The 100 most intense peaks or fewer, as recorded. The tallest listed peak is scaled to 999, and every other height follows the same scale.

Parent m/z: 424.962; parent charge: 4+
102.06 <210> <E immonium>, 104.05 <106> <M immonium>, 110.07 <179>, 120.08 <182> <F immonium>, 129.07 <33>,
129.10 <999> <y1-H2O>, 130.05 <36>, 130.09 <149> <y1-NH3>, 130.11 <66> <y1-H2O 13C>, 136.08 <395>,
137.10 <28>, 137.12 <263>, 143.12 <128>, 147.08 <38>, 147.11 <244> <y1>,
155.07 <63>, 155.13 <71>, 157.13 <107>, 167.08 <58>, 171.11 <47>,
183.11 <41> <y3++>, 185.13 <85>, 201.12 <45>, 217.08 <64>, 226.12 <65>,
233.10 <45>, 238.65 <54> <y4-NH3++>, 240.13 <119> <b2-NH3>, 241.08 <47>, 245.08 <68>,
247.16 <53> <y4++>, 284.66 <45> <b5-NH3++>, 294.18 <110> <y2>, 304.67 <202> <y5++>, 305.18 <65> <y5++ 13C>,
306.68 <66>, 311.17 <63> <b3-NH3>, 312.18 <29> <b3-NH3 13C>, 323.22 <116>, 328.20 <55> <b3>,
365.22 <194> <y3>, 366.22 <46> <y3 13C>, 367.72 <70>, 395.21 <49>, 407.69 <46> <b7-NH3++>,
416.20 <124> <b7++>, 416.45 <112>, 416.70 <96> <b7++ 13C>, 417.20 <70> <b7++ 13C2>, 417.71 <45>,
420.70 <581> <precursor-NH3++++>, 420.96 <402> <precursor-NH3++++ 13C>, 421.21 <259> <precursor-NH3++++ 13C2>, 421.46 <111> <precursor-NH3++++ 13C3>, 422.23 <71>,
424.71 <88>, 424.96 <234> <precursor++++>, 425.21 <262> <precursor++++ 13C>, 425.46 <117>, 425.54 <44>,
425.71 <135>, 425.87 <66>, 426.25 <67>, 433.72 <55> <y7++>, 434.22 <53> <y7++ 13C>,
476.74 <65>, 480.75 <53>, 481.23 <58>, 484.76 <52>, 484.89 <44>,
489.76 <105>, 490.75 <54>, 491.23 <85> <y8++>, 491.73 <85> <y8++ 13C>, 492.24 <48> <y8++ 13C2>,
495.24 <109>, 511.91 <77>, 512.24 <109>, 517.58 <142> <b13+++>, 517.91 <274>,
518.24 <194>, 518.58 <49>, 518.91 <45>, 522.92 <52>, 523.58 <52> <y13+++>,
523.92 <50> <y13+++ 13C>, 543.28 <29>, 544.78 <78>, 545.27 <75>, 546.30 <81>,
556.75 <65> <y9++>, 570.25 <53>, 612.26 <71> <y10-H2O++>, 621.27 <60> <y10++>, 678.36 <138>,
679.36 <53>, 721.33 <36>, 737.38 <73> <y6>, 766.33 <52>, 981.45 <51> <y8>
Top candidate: KQAKEMDEEDKAFK
Confidence: 0.99
Mods: none | Chemical formula: C72H117N19O26S | Monoisotopic mass: 1695.8138 Da | Intensity explained: 56% | Protein match: Translation machinery-associated protein 7 (TMA7, Q9Y2S6) | Position in protein: 17-30 | Protein's organism: Homo sapiens | Neutral mass: 1695.819 Da | Order not fixed by the main ion series: Q2-A3

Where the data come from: Sample origin: Homo sapiens. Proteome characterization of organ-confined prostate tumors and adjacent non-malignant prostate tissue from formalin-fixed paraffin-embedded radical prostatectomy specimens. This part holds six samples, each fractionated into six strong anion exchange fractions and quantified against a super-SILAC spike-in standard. The sample: material: prostate tissue, FFPE radical prostatectomy; extract: whole cell protein extract, FASP digest; method: super-SILAC spike-in, SAX fractionation, Q Exactive. The sample was digested using trypsin. Tandem mass spectra were obtained by HCD.